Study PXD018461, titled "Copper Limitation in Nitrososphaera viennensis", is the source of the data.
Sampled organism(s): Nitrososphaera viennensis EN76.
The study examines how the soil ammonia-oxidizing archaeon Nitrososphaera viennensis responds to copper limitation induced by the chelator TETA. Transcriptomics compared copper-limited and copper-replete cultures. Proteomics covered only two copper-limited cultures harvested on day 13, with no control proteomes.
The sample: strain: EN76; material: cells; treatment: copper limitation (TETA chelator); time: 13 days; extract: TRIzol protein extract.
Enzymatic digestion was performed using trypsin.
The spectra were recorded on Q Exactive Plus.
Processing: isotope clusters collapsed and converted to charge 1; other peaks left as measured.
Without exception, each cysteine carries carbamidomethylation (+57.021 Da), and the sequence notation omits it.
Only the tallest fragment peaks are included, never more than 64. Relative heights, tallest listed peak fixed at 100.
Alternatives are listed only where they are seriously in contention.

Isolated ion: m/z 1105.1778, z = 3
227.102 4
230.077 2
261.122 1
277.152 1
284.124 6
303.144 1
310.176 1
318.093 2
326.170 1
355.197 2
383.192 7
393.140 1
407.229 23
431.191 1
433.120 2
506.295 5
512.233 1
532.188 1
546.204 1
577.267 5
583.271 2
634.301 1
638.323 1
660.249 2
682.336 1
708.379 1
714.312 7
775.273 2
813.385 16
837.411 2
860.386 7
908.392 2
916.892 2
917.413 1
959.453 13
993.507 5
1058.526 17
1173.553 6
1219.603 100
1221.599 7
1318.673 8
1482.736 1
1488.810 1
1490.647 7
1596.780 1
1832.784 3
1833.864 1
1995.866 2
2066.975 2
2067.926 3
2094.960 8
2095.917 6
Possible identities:
* YRQEGPEVVDSDDLNDYVPEGVEAMVPYK 0.99
Theoretical neutral mass: 3312.5133 Da | Precursor mass error: -0.5 ppm | Intensity explained: 83% | Backbone bonds with an ion: 17 of 28 | Source protein: Inosine-5'-monophosphate dehydrogenase (guaB, A0A060HU17)
Assignments: {"y2": 310.18, "y3": 407.23, "y4": 506.30, "y6": 708.38, "y7": 837.41, "y9": 993.51, "y11": 1219.60, "y12": 1318.67, "y14": 1596.78, "b4": 577.27, "b5": 634.30, "b7": 860.39, "b8": 959.45, "b9": 1058.53, "b10": 1173.55, "b13": 1490.65, "b16": 1832.78, "b16(2+)": 916.89, "b17": 1995.87, "b18": 2094.96, "b2-NH3": 303.14, "b6-NH3": 714.31, "b16-NH3(2+)": 908.39, "int. PE": 227.10, "int. ND": 230.08, "int. PY": 261.12, "int. EGP": 284.12, "int. DSD": 318.09, "int. PEV": 326.17, "int. GPEV": 383.19, "int. NDY": 393.14, "int. DSDD": 433.12, "int. PEGVE": 512.23, "int. PEGVEA": 583.27}